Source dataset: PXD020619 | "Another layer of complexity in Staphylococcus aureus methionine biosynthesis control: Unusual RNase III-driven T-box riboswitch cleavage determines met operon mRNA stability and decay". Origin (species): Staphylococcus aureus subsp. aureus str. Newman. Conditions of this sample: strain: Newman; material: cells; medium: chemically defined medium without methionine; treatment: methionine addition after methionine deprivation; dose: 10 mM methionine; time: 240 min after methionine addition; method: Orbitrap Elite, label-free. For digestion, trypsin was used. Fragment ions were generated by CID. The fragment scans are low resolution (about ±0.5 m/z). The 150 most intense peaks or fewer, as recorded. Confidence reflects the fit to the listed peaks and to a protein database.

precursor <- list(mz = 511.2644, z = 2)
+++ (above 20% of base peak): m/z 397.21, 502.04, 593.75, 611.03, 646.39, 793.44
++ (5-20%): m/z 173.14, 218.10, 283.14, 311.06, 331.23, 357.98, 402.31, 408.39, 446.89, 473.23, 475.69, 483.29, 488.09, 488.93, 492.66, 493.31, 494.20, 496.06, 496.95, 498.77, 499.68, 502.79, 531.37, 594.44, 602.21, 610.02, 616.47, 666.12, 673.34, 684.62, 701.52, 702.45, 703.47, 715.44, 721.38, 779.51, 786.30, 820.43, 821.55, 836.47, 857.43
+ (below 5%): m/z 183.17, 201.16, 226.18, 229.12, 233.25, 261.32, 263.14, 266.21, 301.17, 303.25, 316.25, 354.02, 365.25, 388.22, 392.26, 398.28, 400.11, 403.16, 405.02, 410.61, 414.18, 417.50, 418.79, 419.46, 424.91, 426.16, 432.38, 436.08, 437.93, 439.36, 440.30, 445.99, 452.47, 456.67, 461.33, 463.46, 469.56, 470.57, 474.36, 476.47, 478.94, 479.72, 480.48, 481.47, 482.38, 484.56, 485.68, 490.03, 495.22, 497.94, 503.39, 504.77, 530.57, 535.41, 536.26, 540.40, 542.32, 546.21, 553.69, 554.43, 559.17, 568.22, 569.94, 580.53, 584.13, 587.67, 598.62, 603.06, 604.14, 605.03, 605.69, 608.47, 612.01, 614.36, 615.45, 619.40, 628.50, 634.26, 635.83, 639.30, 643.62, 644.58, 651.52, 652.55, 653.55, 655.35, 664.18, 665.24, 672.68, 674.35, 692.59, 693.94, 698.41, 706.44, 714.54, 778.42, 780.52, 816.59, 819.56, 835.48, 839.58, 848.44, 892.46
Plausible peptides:
1. EVFDEAIAK, 0.99
Formula: C46H72N10O16
Theoretical neutral mass: 1020.5128 Da
Error: +1.4 ppm
Backbone bonds with an ion: 7 of 8
Source protein: Aminotransferase (NWMN_2460, A0A0H3KF73)
Species: Staphylococcus aureus
Precursor neutral mass: 1020.514 Da
Order taken from the database: A8-K9
Peak identities:
m/z 502.04: precursor-H2O^2+
m/z 397.21: y7^2+
m/z 646.39: y6
m/z 793.44: y7
m/z 786.30: b7-H2O
m/z 673.34: b6-H2O
m/z 402.31: y4
m/z 473.23: b4-H2O
m/z 531.37: y5
m/z 602.21: b5-H2O
m/z 218.10: y2
m/z 446.89: y8^2+
m/z 331.23: y3
m/z 857.43: b8-H2O
m/z 229.12: b2
m/z 892.46: y8
m/z 674.35: b6-H2O isotope
m/z 603.06: b5-H2O isotope
m/z 474.36: b4-H2O isotope
m/z 403.16: y4 isotope